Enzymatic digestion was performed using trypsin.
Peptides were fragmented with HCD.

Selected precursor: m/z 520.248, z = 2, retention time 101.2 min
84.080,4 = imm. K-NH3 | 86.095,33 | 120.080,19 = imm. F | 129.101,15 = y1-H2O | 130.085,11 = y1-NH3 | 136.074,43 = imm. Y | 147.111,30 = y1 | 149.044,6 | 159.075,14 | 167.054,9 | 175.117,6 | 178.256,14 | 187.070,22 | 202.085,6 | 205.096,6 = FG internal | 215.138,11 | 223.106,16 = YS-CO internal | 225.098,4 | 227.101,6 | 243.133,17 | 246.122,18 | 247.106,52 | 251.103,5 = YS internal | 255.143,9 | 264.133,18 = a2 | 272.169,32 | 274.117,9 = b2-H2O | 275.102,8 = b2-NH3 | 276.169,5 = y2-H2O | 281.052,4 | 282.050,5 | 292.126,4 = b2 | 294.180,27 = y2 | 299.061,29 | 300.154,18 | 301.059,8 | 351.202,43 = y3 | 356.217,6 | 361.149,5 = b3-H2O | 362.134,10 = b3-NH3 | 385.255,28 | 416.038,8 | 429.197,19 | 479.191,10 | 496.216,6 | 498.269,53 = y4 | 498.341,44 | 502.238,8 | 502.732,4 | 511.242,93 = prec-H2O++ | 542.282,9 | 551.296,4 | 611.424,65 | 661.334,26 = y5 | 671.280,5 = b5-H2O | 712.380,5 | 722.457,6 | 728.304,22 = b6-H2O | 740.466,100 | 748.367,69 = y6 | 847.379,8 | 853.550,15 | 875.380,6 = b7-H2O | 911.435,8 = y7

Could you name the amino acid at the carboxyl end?
The residue is lysine (K).

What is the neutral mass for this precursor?
1038.481 Da [(m/z − 1.00728) × 2].

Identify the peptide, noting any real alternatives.
QYSYFGFK
Est. probability: 0.99
Also possible: none found

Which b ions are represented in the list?
b2.

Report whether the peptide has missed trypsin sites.
The peptide contains none.

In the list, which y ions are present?
y1, y2, y3, y4, y5, y6 and y7.

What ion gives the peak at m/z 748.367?
Ion: y6. m/z: 748.367. Corresponds to the last 6 residues (SYFGFK), charge 1+.